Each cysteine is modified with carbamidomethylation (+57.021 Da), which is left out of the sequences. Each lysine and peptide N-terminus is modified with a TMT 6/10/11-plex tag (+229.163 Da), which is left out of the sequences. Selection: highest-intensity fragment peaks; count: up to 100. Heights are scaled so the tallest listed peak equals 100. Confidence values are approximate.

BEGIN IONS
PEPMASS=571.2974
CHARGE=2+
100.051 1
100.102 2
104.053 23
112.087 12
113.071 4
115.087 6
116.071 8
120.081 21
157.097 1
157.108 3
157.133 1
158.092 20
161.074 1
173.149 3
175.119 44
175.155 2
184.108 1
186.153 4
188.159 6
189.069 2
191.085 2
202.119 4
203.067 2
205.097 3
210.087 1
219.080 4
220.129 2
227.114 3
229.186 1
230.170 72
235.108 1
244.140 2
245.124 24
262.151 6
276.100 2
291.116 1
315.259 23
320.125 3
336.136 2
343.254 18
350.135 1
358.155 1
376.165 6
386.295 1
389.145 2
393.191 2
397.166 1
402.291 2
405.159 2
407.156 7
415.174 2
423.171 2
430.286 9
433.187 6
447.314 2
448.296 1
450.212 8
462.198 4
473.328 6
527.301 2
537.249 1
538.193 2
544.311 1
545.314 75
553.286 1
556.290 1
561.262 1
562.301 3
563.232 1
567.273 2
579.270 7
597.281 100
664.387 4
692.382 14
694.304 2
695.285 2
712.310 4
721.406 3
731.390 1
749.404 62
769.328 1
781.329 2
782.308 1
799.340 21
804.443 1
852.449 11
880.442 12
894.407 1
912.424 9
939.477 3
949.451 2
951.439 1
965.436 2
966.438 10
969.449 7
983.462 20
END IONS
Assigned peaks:
175.119,y1 +R
262.151,y2 +S
393.191,y3 +M
450.212,y4 +G
597.281,y5 +F
712.310,y6 +D
799.340,y7 +S
343.254,b1 +I
430.286,b2 +S
545.314,b3 +D
692.382,b4 +F
749.404,b5 +G
880.442,b6 +M
157.108,y1-H2O
158.092,y1-NH3
244.140,y2-H2O
245.124,y2-NH3
376.165,y3-NH3
433.187,y4-NH3
579.270,y5-H2O
694.304,y6-H2O
695.285,y6-NH3
781.329,y7-H2O
782.308,y7-NH3
527.301,b3-H2O
731.390,b5-H2O
315.259,a1
402.291,a2
664.387,a4
721.406,a5
852.449,a6
161.074,int GM-CO
189.069,int GM
191.085,int MS-CO
203.067,int SD
205.097,int FG
219.080,int MS
276.100,int GMS
320.125,int DFG
336.136,int FGM
350.135,int SDF
407.156,int SDFG
423.171,int FGMS
104.053,imm. M
112.087,imm. R-NH3
120.081,imm. F
230.170,cleaved tag
Rank 1: ISDFGMSR
Chance of being right: 0.99
Competing matches: none
Modified residues: only the fixed ones; Chemical formula: C46[13C]4H81N12[15N]O15S; Calculated monoisotopic mass: 1140.5800 Da; Matched intensity: 82%; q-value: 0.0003; Neutral mass: 1140.580 Da

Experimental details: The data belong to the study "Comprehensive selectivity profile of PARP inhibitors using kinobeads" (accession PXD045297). Sampled organism(s): Homo sapiens. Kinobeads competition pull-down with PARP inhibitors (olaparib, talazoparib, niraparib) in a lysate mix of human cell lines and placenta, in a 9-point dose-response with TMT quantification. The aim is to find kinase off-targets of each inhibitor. Recorded for this sample: material: lysate mix of HEK293, K-562, HepG2 cells and placenta; method: kinobeads pull-down, TMT labelled. Cleaved with trypsin.